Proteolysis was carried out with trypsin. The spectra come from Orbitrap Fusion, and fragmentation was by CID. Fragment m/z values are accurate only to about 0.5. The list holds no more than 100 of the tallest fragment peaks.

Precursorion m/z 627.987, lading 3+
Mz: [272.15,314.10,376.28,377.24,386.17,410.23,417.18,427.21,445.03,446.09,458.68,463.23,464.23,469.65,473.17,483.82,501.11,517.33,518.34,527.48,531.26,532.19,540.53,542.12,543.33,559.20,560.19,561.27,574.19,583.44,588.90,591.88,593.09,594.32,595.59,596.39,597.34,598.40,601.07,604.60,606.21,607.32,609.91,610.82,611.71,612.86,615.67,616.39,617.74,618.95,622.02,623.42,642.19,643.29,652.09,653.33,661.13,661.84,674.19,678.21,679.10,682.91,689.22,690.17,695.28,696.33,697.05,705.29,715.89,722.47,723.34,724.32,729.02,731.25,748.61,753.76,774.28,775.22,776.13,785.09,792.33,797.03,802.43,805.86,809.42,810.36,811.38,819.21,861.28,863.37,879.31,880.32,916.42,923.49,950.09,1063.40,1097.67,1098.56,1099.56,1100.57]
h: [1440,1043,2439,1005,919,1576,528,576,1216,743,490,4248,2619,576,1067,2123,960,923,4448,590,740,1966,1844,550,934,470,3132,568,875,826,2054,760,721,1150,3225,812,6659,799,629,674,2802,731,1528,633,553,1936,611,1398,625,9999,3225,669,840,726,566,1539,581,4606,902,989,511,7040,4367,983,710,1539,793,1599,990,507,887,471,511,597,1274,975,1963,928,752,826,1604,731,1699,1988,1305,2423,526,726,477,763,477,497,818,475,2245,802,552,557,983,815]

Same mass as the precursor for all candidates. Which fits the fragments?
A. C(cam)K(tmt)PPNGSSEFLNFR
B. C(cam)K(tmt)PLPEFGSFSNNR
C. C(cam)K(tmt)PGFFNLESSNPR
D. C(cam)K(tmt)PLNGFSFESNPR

Choice C, C(cam)K(tmt)PGFFNLESSNPR.

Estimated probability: 99%
Peak identities: 272.15 is y2; 386.17 is y3; 410.23 is b5 2+; 458.68 is y8 2+; 473.17 is y4; 483.82 is b6 2+; 518.34 is b2; 560.19 is y5; 561.27 is y5 isotope; 597.34 is b8 2+ or b3-H2O; 606.21 is y10 2+; 622.02 is p-H2O 3+; 661.84 is b9 2+; 682.91 is y12 2+; 689.22 is y6; 690.17 is y6 isotope; 705.29 is b10 2+; 802.43 is y7; 805.86 is b12 2+; 916.42 is y8; 1063.40 is y9